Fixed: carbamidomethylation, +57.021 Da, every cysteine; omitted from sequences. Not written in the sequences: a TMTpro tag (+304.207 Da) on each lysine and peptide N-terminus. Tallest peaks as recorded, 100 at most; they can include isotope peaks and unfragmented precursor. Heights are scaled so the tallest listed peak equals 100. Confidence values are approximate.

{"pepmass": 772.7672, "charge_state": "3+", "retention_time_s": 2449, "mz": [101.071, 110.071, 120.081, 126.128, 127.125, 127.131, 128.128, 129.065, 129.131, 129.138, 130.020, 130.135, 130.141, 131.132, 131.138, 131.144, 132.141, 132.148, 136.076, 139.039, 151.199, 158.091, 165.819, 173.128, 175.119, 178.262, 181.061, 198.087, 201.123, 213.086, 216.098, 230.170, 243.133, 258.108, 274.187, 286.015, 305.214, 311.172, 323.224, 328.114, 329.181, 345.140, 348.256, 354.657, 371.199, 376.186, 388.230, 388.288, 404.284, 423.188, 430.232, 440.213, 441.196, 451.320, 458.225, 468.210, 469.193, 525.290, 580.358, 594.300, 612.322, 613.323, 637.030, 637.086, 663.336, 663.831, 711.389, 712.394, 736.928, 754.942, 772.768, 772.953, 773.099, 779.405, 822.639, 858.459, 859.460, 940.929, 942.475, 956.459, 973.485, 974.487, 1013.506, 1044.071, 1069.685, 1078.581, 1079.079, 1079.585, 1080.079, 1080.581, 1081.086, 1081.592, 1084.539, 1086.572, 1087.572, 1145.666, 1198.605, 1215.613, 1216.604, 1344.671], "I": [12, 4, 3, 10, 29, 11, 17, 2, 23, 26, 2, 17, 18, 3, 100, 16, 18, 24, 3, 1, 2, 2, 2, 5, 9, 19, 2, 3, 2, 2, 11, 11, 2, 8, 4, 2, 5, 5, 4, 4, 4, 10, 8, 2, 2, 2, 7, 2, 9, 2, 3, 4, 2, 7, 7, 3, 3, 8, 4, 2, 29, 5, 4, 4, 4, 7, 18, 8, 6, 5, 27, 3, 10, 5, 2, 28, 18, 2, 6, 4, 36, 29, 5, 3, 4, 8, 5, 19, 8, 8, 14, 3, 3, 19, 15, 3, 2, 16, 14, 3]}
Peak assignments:
451.320 y1+
580.358 y2+
1069.685 y4+
404.284 b1+
779.405 b4+
942.475 b5+
1013.506 b6+
1084.539 b7+
772.768 precursor+++
101.071 imm. Q
136.076 imm. Y
305.214 intact tag
126.128 reporter
127.125 reporter
127.131 reporter
128.128 reporter
129.131 reporter
129.138 reporter
130.135 reporter
130.141 reporter
131.132 reporter
131.138 reporter
131.144 reporter
132.141 reporter
132.148 reporter
773.099 precursor+++ M+1
Top hit: VCSQYAAYGKEK
Estimated confidence: 0.90
Modified residues: only the fixed ones | Theoretical neutral mass: 2315.2765 Da | Mass error: +1.4 ppm | Explained intensity: 44% | Cleavages seen: 8 of 11 | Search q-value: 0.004 | Taxon: Mus musculus | Observed mass: 2315.280 Da | Order not shown by the fragments: C2-Q4, G9-K10

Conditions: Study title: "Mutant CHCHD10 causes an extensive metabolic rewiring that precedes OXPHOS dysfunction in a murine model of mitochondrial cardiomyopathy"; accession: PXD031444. The sample originates from Mus musculus. Experimental condition: material: heart. The digest was prepared with trypsin. The peptide ions were fragmented by HCD; the mass spectrometer was Orbitrap Fusion Lumos.